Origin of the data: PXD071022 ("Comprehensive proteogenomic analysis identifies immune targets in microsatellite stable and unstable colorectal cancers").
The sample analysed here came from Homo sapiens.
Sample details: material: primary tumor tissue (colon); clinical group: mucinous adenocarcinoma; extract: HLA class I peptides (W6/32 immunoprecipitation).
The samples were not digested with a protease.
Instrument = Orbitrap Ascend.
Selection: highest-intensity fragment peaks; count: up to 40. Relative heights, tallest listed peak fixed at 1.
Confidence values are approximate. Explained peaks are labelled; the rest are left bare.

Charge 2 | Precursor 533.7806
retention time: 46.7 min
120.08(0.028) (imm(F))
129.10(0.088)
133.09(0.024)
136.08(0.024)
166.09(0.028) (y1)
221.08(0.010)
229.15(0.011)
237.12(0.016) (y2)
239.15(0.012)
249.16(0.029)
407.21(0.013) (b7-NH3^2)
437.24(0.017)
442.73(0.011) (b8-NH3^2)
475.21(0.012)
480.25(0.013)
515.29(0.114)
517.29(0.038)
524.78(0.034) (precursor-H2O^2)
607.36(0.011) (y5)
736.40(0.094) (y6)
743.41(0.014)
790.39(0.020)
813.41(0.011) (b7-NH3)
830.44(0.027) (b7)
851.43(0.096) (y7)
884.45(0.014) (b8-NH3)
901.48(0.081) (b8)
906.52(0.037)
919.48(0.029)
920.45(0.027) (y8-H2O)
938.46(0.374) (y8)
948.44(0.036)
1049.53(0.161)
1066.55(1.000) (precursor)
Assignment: KSDERLTAF [0.99]
Modifications: none
Elemental formula: C46H75N13O16
Calculated monoisotopic mass: 1065.5455 Da
Matched intensity: 73%
Cleavages seen: 6 of 8
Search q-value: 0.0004
Source protein: NADH dehydrogenase [ubiquinone] 1 beta subcomplex subunit 1 (NDUFB1, O75438)
Protein's organism: Homo sapiens
Measured neutral mass: 1065.547 Da